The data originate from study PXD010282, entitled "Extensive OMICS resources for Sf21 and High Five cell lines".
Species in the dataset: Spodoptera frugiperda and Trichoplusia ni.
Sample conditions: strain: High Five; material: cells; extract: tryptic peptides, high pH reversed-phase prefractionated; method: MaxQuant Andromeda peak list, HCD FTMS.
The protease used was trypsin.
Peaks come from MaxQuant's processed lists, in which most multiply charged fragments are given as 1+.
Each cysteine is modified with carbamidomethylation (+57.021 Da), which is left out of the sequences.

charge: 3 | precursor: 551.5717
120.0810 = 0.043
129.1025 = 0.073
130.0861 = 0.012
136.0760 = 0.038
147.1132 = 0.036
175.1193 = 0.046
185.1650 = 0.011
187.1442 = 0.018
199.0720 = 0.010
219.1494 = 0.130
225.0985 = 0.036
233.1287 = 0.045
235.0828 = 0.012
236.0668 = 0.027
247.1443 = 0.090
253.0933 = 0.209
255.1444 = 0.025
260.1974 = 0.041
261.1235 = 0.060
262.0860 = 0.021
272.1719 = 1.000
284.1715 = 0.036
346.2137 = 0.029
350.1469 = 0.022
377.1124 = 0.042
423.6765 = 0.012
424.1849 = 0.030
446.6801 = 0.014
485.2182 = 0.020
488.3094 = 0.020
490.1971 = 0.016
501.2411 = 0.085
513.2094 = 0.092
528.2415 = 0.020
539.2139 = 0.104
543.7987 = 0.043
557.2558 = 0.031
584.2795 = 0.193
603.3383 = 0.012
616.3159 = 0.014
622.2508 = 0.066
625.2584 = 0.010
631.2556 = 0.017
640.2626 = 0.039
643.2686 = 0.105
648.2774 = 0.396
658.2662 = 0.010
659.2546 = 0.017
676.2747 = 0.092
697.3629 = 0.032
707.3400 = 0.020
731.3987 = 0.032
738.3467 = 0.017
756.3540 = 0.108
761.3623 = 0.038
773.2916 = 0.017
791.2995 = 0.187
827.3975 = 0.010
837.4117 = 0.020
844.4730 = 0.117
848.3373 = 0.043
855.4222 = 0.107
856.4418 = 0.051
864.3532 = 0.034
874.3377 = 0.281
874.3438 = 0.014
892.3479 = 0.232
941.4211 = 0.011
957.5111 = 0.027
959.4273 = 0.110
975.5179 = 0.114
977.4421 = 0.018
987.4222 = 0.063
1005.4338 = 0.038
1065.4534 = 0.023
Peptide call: DHPYYDTIM(+15.99)NDPR (confidence 99%)
PTMs: oxidation on M9
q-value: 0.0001
Protein match: Phosphoglycerate mutase (LOC113503204, A0A7E5WJC3)
Organism: Trichoplusia ni
Residues the ladder does not order: D1-H2, N10-D11
Fragment matches:
mz,ion
272.1719,y2
648.2774,y5
874.3377,b7-H2O
892.3479,b7
253.0933,b2
584.2795,y5-CH4SO
791.2995,b6
959.4273,y8-H2O
539.2139,PYYD internal
676.2747,b5
513.2094,b4
501.2411,y4
987.4222,b8-H2O
261.1235,PY internal
175.1193,y1
233.1287,PY-CO internal
377.1124,M(+15.99)ND internal
640.2626,PYYDT internal
136.0760,Y immonium
761.3623,y6
1005.4338,b8
225.0985,a2
864.3532,a7
697.3629,y6-CH4SO
424.1849,PYY internal
255.1444,y2-NH3
350.1469,b3
262.0860,M(+15.99)N internal
485.2182,a4
977.4421,y8
773.2916,b6-H2O
631.2556,y5-NH3
490.1971,IM(+15.99)ND internal
446.6801,b7++
235.0828,b2-H2O
658.2662,b5-H2O